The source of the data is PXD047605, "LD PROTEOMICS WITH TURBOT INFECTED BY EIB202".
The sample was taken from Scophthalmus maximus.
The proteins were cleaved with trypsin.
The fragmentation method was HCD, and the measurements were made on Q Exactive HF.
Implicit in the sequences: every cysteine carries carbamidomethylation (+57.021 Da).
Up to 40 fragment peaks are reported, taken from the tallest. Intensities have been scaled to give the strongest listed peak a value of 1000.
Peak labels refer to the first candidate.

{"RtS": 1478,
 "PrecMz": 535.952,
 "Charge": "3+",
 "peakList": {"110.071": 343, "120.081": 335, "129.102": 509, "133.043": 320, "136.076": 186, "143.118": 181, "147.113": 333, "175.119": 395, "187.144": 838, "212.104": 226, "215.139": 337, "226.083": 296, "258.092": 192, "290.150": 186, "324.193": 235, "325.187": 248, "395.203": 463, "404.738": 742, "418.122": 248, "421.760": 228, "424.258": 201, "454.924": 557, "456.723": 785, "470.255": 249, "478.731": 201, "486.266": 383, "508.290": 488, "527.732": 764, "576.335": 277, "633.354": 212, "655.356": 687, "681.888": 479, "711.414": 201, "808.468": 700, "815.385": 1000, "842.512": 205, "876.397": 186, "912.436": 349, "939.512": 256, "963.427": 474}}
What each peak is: 175.12 y1 | 226.08 b2-H2O | 290.15 y2 | 325.19 int. PNL | 404.74 y7++ | 424.26 int. PNLV | 454.92 y12+++ | 470.26 y8++ | 486.27 y4 | 576.34 y10++ | 633.35 y11++ | 681.89 y12++ | 711.41 y6 | 808.47 y7 | 939.51 y8
Best hit: ENPNLVMPPKPVDR
Probability correct: 0.99
Formula: C70H116N20O21S | Theoretical neutral mass: 1604.8345 Da | Intensity explained: 35% | Backbone bonds with an ion: 9 of 13 | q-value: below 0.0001 | Residues the ladder does not order: E1-N2, L5-V6, P9-K10, P11-V12
Probable second peptide in the scan: CPCFIYGR/2 at m/z 536.74, with 258.09 b2 | 395.20 y3 | 418.12 b3 | 508.29 y4 | 655.36 y5 | 815.39 y6 | 912.44 y7